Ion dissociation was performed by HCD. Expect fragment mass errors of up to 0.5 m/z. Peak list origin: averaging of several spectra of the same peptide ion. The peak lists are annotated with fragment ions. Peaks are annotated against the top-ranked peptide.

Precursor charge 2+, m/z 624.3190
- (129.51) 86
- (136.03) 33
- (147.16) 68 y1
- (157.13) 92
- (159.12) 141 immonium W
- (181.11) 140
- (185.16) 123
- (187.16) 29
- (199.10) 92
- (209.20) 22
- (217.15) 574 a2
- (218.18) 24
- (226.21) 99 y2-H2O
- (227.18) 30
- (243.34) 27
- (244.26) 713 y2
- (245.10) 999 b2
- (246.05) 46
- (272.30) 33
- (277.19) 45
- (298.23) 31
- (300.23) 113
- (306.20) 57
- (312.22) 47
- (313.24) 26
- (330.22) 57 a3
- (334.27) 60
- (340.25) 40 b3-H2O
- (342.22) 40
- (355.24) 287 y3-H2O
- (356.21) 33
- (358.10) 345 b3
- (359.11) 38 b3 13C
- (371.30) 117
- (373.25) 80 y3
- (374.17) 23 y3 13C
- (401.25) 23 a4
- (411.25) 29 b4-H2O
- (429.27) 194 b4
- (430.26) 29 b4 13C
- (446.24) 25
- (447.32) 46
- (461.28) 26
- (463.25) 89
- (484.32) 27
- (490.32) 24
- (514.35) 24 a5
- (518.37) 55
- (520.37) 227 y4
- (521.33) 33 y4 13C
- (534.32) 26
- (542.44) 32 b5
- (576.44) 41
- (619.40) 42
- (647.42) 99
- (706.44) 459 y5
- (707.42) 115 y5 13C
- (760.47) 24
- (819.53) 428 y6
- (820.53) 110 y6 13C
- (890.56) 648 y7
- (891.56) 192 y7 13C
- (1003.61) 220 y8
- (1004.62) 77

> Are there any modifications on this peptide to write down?
None.

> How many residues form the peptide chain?
10 residues.

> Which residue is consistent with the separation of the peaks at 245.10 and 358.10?
A residue mass of 113.08, that of leucine or isoleucine (L/I), matches the observed gap of 113.00.

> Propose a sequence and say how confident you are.
DEIALWFEPK (99%)